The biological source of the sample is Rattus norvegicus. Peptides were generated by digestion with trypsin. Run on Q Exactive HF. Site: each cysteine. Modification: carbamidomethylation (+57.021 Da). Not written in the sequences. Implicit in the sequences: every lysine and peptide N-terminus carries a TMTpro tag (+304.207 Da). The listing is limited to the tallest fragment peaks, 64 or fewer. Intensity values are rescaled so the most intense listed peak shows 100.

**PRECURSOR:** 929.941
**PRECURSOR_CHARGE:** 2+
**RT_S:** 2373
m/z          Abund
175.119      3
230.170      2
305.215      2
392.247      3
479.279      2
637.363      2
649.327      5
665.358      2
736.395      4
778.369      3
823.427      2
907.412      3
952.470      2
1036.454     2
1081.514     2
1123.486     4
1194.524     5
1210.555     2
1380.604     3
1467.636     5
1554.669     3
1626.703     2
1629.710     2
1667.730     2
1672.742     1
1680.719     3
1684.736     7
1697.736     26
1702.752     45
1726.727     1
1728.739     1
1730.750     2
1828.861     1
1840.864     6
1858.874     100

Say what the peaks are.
{"175.119": "y1", "305.215": "intact tag", "392.247": "b1", "479.279": "b2", "637.363": "a3", "649.327": "y7", "665.358": "b3", "736.395": "b4", "778.369": "y8", "823.427": "b5", "907.412": "y9", "952.470": "b6", "1036.454": "y10", "1081.514": "b7", "1123.486": "y11", "1194.524": "y12", "1210.555": "b8", "1380.604": "y13", "1467.636": "y14", "1858.874": "precursor"}

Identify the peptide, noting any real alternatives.
SSWASEEEGSSAATR [confident]

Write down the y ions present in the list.
y1, y7, y8, y9, y10, y11, y12, y13 and y14.

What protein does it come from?
Huntingtin (Htt, P51111), residues 1078 to 1092.